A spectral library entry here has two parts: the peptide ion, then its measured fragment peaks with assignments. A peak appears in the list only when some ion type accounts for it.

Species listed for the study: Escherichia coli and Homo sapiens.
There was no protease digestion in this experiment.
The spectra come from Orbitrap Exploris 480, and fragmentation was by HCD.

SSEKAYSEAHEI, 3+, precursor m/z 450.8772
110.071 100 Imm-H
132.101 17 y1
136.076 89 Imm-Y
147.077 65 a2
175.071 36 b2
189.088 18 SE-CO internal
200.140 26 KA internal
209.104 25 AH internal
217.083 13 SE internal
243.135 28 y2-H2O
267.109 16 HE internal
329.183 11 EKA internal
338.146 24 EAH internal
398.203 50 y3
425.175 16 SEAH internal
432.213 12 b4
469.239 33 y4
503.245 35 b5
524.260 21 y9 2+
579.778 12 y10-H2O 2+
580.276 21 y5-H2O
598.282 21 y5
632.297 19 y11 2+
666.316 11 b6
667.309 11 y6-H2O
685.313 51 y6
848.381 41 y7
901.408 13 y8-H2O
919.416 44 y8
Assignment confidence: 99%

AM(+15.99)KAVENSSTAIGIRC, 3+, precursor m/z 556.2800
143.118 7 AV-CO internal
145.097 9 TA-CO internal
155.082 7 b2-CH4SO
171.113 6 AV internal
173.092 10 TA internal
202.083 6 NS internal
219.080 11 b2
226.082 5 EN-H2O internal
244.094 5 EN internal
261.101 6 y2-NH3
278.128 6 y2
281.162 4 y5 2+
372.173 4 b7-NH3 2+
380.687 5 b7 2+
391.214 8 y3
415.198 5 b8-H2O 2+
415.694 6 b8-NH3 2+
418.215 7 b4
424.202 8 b8 2+
448.234 100 y4
509.236 6 b10-H2O 2+
517.281 11 b5
561.319 81 y5
582.327 4 b6-CH4SO
632.356 74 y6
646.325 12 b6
716.374 5 y7-NH3
733.404 66 y7
760.367 8 b7
820.436 30 y8
847.401 7 b8
907.470 9 y9
916.419 5 b9-H2O
1106.517 4 b11
Assignment confidence: 99%

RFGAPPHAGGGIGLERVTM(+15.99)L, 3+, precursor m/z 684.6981
110.071 80 Imm-H
120.081 78 Imm-F
173.129 15 VT-CO internal
201.124 16 VT internal
265.148 62 b5 2+
313.674 13 b6 2+
382.204 97 b7 2+
417.722 34 b8 2+
432.236 100 b4
446.233 20 b9 2+
474.744 20 b10 2+
503.254 57 b11 2+
529.290 24 b5
559.797 15 b12 2+
588.304 12 b13 2+
626.346 12 b6
663.368 51 precursor-CH4SO 3+
679.026 13 precursor-NH3 3+
679.361 21 precursor-NH3 3+ isotope
735.409 11 a7
763.402 27 b7
870.503 26 y8-CH4SO
934.501 48 y8
1104.612 11 y10
1154.656 40 y12-CH4SO
1161.632 13 y11
1218.654 47 y12
1225.691 34 y13-CH4SO
1289.689 39 y13
Assignment confidence: 99%

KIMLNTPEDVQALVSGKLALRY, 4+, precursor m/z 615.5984
136.076 47 Imm-Y
185.129 17 AL internal
187.108 17 VS internal
199.108 25 TP internal
227.103 36 PE internal
342.131 38 PED internal
454.272 19 y8 2+
486.313 21 b4
522.306 22 y4
560.349 20 y10 2+
583.327 42 b5-NH3
586.995 34 y16 3+
595.867 44 y11 2+
600.355 19 b5
635.390 31 y5
650.891 21 y12-H2O 2+
651.389 40 y12-NH3 2+
659.896 40 y12 2+
683.394 18 b6-H2O
684.382 24 b6-NH3
701.403 42 b6
766.941 32 y14 2+
767.447 39 y14 2+ isotope
820.508 32 y7
831.465 25 y15 2+
879.993 43 y16 2+
907.537 100 y8
1006.606 56 y9
1042.527 31 b9
1119.694 24 y10
1190.729 23 y11
Assignment confidence: 99%